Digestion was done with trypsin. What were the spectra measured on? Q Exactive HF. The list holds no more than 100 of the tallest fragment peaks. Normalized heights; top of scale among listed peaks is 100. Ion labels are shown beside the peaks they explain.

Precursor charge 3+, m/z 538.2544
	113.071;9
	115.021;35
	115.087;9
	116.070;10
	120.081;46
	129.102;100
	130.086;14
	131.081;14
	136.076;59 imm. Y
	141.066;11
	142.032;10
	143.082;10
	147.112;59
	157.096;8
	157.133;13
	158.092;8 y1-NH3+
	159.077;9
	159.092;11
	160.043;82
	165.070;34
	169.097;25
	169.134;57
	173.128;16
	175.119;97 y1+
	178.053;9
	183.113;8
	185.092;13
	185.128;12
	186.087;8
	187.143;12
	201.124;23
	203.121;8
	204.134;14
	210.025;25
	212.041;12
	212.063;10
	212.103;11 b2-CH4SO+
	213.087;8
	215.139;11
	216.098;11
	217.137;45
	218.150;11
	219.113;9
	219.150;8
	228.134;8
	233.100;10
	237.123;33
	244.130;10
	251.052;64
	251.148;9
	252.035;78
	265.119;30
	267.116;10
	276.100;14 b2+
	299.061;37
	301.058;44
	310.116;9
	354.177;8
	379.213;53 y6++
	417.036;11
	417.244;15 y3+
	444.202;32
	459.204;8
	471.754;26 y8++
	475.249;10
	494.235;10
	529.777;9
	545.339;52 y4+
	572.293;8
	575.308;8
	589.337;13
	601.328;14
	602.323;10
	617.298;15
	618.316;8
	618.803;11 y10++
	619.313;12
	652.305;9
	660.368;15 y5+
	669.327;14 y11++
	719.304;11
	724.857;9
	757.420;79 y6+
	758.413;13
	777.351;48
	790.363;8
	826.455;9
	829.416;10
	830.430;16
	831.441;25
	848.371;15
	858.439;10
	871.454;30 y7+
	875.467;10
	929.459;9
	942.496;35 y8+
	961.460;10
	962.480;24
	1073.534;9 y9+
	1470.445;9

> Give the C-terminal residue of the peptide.
Arginine [R].

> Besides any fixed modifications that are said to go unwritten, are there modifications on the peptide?
Yes. To be listed: oxidation on M1.

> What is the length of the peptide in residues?
The peptide has 13 residues.

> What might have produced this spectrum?
M(+15.99)QTYMANPDKIER, 99%

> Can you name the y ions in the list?
y1, y3, y4, y5, y6, y7, y8, y9, y10 and y11.

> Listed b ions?
b2.

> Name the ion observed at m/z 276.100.
The ion b2+ accounts for m/z 276.100: the first 2 residues (MQ), charge 1+.

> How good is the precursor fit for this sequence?
+1.8 ppm, based on a calculated m/z of 538.2534.